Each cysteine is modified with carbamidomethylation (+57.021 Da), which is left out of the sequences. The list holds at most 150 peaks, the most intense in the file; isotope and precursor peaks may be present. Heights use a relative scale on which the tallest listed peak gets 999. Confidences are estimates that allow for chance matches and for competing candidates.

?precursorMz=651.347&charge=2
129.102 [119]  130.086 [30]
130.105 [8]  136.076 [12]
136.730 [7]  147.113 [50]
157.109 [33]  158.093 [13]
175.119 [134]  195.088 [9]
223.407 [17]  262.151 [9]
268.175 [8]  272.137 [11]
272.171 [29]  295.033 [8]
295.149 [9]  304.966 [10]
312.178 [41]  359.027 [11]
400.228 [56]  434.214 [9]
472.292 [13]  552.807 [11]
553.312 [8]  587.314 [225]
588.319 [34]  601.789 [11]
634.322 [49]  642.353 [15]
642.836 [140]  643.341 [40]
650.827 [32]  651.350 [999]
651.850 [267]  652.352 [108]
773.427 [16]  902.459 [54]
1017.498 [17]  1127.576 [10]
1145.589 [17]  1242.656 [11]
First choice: RKDEIVNASNR
Probability correct: 0.99
Runners-up: none found
PTMs: none; Elemental formula: C52H92N20O19; Theoretical neutral mass: 1300.6848 Da; Share of listed intensity explained: 71%; Bonds covered: 6 of 10; Protein match: Meiosis-specific coiled-coil domain-containing protein MEIOC (Meioc, A2AG06); Position in protein: 867-877; Taxon: Mus musculus; Stretches of unproven order: V6-N10
Assignments:
- y1, 175.119
- y7, 773.427
- y8, 902.459
- y9, 1017.498
- y10, 1145.589
- b3, 400.228
- b5, 642.353
- b10, 1127.576
- y1-H2O, 157.109
- y1-NH3, 158.093
- y2-NH3, 272.137
- b2-NH3, 268.175
- precursor-NH3²⁺, 642.836
- precursor²⁺, 651.350
- precursor-NH3²⁺+i, 643.341
- precursor²⁺+i, 651.850
- precursor²⁺+2i, 652.352

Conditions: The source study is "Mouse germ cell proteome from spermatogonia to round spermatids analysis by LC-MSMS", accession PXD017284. Organism of origin: Mus musculus. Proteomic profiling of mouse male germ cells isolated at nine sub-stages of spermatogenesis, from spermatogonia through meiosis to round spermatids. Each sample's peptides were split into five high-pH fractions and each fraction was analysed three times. Conditions of this sample: material: male germ cells; time: round spermatids; fraction: fraction 1. The proteins underwent trypsin digestion. Setup: Q Exactive HF, HCD.